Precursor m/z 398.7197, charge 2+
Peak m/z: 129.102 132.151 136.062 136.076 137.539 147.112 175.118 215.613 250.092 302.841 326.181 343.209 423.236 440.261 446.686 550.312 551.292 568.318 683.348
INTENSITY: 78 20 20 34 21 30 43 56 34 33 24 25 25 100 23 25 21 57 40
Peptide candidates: {"IDQPPAR": "firm, 99%"}
Formula: C34H57N11O11; Error: +1.2 ppm; Backbone bonds with an ion: 5 of 6; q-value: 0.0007; Neutral mass: 795.425 Da
Assigned peaks: 175.118 y1 | 343.209 y3 | 440.261 y4 | 568.318 y5 | 683.348 y6 | 326.181 y3-NH3 | 423.236 y4-NH3

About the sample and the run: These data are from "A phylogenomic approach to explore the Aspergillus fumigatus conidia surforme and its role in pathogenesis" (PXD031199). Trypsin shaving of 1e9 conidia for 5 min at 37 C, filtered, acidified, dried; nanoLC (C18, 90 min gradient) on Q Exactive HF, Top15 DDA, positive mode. The sample: material: conidial surface peptides (trypsin shaving); medium: potato dextrose agar. Proteins were proteolysed with trypsin. Note that the instrument was Q Exactive HF.